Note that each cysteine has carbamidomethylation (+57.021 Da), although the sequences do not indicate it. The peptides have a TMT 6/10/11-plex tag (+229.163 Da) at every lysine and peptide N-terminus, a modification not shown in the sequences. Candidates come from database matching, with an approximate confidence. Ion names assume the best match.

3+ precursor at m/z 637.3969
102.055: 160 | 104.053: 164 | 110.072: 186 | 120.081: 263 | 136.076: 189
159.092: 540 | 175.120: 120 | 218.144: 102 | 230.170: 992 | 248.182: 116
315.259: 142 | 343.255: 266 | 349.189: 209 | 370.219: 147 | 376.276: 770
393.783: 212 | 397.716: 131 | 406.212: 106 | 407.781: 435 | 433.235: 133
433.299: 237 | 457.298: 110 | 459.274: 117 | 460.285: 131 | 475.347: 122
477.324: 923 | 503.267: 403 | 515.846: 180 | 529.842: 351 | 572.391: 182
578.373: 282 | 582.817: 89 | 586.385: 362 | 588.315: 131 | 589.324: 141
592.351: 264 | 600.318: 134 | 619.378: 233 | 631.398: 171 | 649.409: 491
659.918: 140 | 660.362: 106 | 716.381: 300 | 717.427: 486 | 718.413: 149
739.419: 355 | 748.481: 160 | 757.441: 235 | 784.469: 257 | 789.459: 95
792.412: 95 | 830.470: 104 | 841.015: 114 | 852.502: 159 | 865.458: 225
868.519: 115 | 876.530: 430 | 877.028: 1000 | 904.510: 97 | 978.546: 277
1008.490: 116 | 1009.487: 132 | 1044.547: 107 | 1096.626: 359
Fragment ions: 376.276 (y1); 477.324 (y2); 592.351 (y3); 739.419 (y4); 852.502 (y5); 1096.626 (y7); 784.469 (y9++); 343.255 (b1); 457.298 (b2); 407.781 (b3++); 529.842 (b5++); 586.385 (b6++); 659.918 (b7++); 717.427 (b8++); 315.259 (a1); 631.398 (prec-H2O+++); 120.081 (immonium F); 230.170 (cleaved tag)
Suggested sequence: LNKPFLFDTK - 0.99
Chemical formula: C83[13C]12H151N16[15N]3O21
Error: +2.3 ppm
Bonds covered: 8 of 9
Protein: Calnexin (Canx, P35565)
Position in protein: 136-145
Taxon: Rattus norvegicus
Precursor neutral mass: 1909.169 Da
Order not shown by the fragments: P4-F5

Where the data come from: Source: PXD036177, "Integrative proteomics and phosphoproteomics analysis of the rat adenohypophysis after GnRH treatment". Derived from Rattus norvegicus. Sample conditions: material: adenohypophysis; multiplexed conditions: negative control and GnRH (gonadorelin) treated. Protease: trypsin. Mass spectrometer: Q Exactive HF. Fragmentation method: HCD.